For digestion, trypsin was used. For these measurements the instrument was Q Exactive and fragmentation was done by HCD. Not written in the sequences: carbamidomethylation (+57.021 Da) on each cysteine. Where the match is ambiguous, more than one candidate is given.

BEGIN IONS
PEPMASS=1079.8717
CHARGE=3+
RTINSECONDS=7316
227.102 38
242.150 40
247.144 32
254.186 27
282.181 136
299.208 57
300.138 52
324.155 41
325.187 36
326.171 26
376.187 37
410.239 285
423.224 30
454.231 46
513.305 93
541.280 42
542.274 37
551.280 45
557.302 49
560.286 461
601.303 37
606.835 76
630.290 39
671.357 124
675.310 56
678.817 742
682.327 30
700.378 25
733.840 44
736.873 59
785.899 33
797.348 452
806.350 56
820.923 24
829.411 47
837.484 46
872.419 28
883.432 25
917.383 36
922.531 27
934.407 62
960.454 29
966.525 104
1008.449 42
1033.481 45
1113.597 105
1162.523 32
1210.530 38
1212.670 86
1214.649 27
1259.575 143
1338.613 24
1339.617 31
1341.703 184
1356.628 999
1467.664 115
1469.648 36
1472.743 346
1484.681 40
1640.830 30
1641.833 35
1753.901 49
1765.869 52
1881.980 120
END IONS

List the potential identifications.
* KLVGDPNLEFVEMPALQPPEVQMDPNMAK (98%)

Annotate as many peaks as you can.
560.286 -> y5, 675.310 -> y6, 806.350 -> y7, 934.407 -> y8, 1033.481 -> y9, 1162.523 -> y10, 1259.575 -> y11, 630.290 -> y11²⁺, 1356.628 -> y12, 678.817 -> y12²⁺, 1484.681 -> y13, 1765.869 -> y16, 883.432 -> y16²⁺, 513.305 -> b5, 837.484 -> b8, 966.525 -> b9, 1113.597 -> b10, 557.302 -> b10²⁺, 1212.670 -> b11, 606.835 -> b11²⁺, 1341.703 -> b12, 671.357 -> b12²⁺, 1472.743 -> b13, 736.873 -> b13²⁺, 1640.830 -> b15, 820.923 -> b15²⁺, 1753.901 -> b16, 1881.980 -> b17, 917.383 -> y8-NH3, 1338.613 -> y12-H2O, 1339.617 -> y12-NH3, 1467.664 -> y13-NH3, 733.840 -> y13-H2O²⁺, 410.239 -> b8-H2O²⁺, 227.102 -> int. PE, 242.150 -> int. LQ, 247.144 -> int. FV, 282.181 -> int. PAL, 300.138 -> int. MPA, 324.155 -> int. PPE, 325.187 -> int. PNL, 326.171 -> int. PEV, 376.187 -> int. EFV, 423.224 -> int. PPEV, 454.231 -> int. PNLE, 551.280 -> int. PPEVQ, 682.327 -> int. PPEVQM, 1641.833 -> b15+i

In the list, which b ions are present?
b5, b8, b9, b10, b11, b12, b13, b15, b16 and b17.

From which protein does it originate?
GTP-binding nuclear protein (NEMVEDRAFT_v1g170199, A7SG05), residues 167 to 195.

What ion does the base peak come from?
m/z 1356.628 is due to y12, that is, the last 12 residues (PPEVQMDPNMAK), charge 1+.

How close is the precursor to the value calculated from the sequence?
The theoretical m/z is 1079.8713, which gives an error of +0.4 ppm.